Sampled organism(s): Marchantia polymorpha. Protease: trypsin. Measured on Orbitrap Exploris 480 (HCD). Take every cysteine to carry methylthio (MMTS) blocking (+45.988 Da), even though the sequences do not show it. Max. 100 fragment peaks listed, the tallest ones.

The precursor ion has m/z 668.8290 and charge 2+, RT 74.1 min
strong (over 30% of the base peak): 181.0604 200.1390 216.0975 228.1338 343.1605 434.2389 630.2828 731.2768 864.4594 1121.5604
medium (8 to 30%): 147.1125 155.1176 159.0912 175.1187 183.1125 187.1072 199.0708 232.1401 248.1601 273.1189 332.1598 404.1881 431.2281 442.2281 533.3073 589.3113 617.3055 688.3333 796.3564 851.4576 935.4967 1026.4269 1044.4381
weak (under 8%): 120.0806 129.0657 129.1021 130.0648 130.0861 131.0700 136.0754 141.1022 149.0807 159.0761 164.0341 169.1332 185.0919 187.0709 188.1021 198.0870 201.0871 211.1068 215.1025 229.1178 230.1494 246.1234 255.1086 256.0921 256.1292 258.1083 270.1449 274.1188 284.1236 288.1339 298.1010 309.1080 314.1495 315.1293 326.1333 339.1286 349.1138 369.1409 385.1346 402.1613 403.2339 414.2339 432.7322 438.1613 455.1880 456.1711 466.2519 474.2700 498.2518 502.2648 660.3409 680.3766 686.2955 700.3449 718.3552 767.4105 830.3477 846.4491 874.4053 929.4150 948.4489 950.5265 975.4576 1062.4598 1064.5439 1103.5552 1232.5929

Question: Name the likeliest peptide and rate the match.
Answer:
* SQGEAPSFVWTK - 0.99

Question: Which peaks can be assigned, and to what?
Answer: 120.0806 imm. F, 129.1021 y1-H2O, 130.0861 y1-NH3, 147.1125 y1, 159.0912 imm. W, 188.1021 a2, 198.0870 b2-H2O, 199.0708 b2-NH3, 216.0975 b2, 230.1494 y2-H2O, 248.1601 y2, 255.1086 b3-H2O, 256.0921 b3-NH3, 256.1292 internal APS, 258.1083 internal GEA, 273.1189 b3, 314.1495 internal PSF-H2O, 315.1293 internal QGE, 332.1598 internal PSF, 385.1346 b4-NH3, 402.1613 b4, 431.2281 internal PSFV, 432.7322 y7^2, 434.2389 y3, 455.1880 b5-H2O, 456.1711 b5-NH3, 533.3073 y4, 617.3055 internal PSFVW, 680.3766 y5, 718.3552 internal PSFVWT, 767.4105 y6, 846.4491 y7-H2O, 864.4594 y7, 935.4967 y8, 1064.5439 y9, 1103.5552 y10-H2O, 1121.5604 y10, 1232.5929 y11-NH3

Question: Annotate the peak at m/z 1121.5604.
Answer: The ion observed at m/z 1121.5604 is y10. It represents the last 10 residues (GEAPSFVWTK), charge 1+.

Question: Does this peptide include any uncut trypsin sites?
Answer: Missed cleavages: none.